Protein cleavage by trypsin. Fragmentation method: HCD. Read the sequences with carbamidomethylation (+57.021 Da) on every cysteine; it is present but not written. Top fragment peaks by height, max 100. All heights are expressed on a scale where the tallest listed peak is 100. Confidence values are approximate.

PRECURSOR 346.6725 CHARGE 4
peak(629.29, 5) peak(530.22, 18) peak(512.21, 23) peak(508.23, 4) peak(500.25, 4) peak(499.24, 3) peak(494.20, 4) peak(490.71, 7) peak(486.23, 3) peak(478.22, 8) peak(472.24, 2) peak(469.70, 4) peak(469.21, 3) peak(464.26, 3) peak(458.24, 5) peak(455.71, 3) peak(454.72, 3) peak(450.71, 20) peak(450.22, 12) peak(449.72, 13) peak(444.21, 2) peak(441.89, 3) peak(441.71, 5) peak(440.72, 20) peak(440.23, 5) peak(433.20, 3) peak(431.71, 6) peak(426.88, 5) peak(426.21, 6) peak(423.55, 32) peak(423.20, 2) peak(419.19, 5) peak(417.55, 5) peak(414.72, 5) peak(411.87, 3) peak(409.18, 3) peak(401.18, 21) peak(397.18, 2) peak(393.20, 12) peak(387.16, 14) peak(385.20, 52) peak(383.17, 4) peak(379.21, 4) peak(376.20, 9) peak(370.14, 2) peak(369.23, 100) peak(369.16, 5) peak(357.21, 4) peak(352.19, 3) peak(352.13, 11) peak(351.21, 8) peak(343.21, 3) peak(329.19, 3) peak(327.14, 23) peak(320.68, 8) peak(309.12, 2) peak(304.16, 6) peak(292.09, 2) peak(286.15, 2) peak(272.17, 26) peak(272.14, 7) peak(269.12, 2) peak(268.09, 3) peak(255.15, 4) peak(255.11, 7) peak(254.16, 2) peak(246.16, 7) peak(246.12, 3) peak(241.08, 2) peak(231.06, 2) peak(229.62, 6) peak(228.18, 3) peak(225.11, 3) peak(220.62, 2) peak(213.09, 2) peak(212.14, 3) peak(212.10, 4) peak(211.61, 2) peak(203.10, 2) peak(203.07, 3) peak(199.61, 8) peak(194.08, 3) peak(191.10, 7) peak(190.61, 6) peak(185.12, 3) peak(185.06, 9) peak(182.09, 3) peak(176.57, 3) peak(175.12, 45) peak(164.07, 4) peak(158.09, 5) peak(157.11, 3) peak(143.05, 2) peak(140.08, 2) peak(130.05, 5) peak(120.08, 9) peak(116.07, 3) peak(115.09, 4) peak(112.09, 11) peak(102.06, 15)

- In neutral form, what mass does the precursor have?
  Evaluating 4 × (m/z − 1.00728) gives 1382.661 Da.

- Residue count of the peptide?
  11 residues.

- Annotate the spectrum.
  175.12 = y1, 272.17 = y2, 369.23 = y3, 185.12 = y3++, 320.68 = y5++, 385.20 = y6++, 449.72 = y7++, 423.55 = y10+++, 231.06 = b2, 387.16 = b3, 194.08 = b3++, 486.23 = b4, 450.71 = b7++, 508.23 = b8++, 157.11 = y1-H2O, 158.09 = y1-NH3, 254.16 = y2-H2O, 255.15 = y2-NH3, 351.21 = y3-H2O, 376.20 = y6-H2O++, 440.72 = y7-H2O++, 370.14 = b3-NH3, 203.07 = a2, 458.24 = a4, 213.09 = internal-DP, 272.14 = internal-DR, 286.15 = internal-ER, 383.17 = internal-ERD-H2O, 401.18 = internal-ERD, 500.25 = internal-DRVE, 530.22 = internal-EERD, 102.06 = E immonium, 112.09 = R-NH3 immonium

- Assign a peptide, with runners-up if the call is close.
  DDRVEERDPPR
ID confidence: 0.99

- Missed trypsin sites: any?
  2, after R3 and R7.

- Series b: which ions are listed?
  b2, b3, b4, b7 and b8.